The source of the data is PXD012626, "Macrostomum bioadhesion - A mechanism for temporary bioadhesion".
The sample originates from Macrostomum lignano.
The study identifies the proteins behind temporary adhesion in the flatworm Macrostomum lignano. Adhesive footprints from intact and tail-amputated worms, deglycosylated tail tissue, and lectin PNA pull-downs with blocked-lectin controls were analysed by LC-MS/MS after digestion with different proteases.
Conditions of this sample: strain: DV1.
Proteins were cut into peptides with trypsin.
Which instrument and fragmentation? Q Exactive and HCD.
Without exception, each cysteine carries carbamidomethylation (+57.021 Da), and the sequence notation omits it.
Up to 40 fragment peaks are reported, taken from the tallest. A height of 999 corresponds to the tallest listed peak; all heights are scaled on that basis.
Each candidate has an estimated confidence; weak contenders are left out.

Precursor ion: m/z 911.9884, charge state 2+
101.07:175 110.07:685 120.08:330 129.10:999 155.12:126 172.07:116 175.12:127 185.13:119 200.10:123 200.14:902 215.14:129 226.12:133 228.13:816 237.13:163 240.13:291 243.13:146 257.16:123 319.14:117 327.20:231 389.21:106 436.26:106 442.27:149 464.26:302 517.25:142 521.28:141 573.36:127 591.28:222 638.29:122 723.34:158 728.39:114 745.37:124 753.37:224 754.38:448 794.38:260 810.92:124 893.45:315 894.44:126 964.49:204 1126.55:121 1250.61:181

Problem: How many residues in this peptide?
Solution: Peptide length = 18 residues.

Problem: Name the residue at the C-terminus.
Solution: Residue: leucine or isoleucine (L/I).

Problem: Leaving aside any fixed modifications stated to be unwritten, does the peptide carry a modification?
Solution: No, nothing to report.

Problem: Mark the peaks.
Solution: 573.36 (y5+) | 228.13 (b2+ +NI) | 327.20 (b3+ +V) | 464.26 (b4+ +H) | 521.28 (b5+ +G) | 723.34 (b7+ +SD) | 794.38 (b8+ +A) | 893.45 (b9+ +V) | 964.49 (b10+ +A) | 1250.61 (b13+ +SAQ) | 754.38 (b15++ +KE) | 810.92 (b16++ +I) | 185.13 (y2-H2O+) | 591.28 (b6-NH3+) | 517.25 (b11-H2O++) | 745.37 (b15-H2O++) | 200.14 (a2+) | 436.26 (a4+) | 200.10 (int AQ) | 215.14 (int EI-CO) | 237.13 (int VH) | 243.13 (int EI) | 257.16 (int QK) | 442.27 (int KEIA) | 101.07 (imm. Q) | 110.07 (imm. H)

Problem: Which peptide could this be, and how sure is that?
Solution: NIVHGSDAVASAQKEIAL
Reliability: 99%

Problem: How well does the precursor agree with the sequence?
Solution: Against the calculated m/z of 911.9865, the error is +2.1 ppm.

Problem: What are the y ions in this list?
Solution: y5.

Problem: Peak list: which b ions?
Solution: b2, b3, b4, b5, b7, b8, b9, b10, b13, b15 and b16.

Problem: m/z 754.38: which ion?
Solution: At m/z 754.38 the ion is b15++, which denotes the first 15 residues (NIVHGSDAVASAQKE), charge 2+.